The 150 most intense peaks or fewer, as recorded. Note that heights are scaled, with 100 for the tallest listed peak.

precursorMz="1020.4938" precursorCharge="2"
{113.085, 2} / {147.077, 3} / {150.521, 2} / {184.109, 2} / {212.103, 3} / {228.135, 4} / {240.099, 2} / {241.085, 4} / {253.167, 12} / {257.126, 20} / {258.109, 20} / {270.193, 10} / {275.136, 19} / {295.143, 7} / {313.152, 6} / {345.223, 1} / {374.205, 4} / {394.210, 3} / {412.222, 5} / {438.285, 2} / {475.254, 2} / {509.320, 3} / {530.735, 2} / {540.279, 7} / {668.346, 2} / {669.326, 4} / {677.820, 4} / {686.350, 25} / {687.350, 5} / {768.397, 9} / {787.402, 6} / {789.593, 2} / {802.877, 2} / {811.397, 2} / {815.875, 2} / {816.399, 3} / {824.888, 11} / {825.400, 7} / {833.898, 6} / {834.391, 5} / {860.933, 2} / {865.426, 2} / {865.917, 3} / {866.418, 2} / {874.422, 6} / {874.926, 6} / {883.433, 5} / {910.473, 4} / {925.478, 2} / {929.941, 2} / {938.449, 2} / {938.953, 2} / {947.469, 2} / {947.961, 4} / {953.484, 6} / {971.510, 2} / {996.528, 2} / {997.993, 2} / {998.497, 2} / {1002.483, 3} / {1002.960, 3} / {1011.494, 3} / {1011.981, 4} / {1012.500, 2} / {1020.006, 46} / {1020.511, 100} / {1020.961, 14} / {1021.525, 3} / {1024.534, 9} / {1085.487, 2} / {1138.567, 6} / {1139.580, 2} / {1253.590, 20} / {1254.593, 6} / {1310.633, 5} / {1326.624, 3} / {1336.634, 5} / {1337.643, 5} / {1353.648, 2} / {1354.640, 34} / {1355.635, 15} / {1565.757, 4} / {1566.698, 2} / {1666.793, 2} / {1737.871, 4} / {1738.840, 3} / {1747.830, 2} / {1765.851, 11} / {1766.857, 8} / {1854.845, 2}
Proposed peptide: IRPAASGN[Deamidated]GQANDTPNTVQQ - probable, 95%
Modified residues: deamidation on N8 | Chemical formula: C82H134N28O33 | Calculated monoisotopic mass: 2038.9668 Da | Mass error: +3.1 ppm | Matched intensity: 59% | Species: Nitratidesulfovibrio vulgaris
Peak assignments: y1 at 147.077, int PN-28 at 184.109, int PN at 212.103, int VQ at 228.135, b2-17 at 253.167, y2-18 at 257.126, y2-17 at 258.109, b2 at 270.193, y2 at 275.136, int TPN-18 at 295.143, int TPN at 313.152, y3 at 374.205, int PNTV at 412.222, b4 at 438.285, y4 at 475.254, b5 at 509.320, int PNTVQ at 540.279, y6-18 at 668.346, y6-17 at 669.326, b14^2 at 677.820, y6 at 686.350, y6 13C at 687.350, b8 at 768.397, y7 at 787.402, b17-18^2 at 824.888, b17^2 at 833.898, b18-18^2 at 874.422, b18-18^2 13C at 874.926, b18^2 at 883.433, b19-18^2 at 938.449, b19-18^2 13C at 938.953, b19^2 at 947.469, b10 at 953.484, a11 at 996.528, parent-18^2 at 1011.494, parent-17^2 at 1011.981, b11 at 1024.534, b12 at 1138.567, b13 at 1253.590, b13 13C at 1254.593, b14-18 at 1336.634, b14-18 13C at 1337.643, b14 at 1354.640, b14 13C at 1355.635, b16 at 1565.757, b17 at 1666.793, a18 at 1737.871, b18-18 at 1747.830, b18 at 1765.851, b18 13C at 1766.857

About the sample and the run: Species in the dataset: Nitratidesulfovibrio vulgaris str. Hildenborough and Methanococcus maripaludis S2. For digestion, trypsin was used. Mass spectrometer: Orbitrap Exploris 480. Fragmentation method: HCD.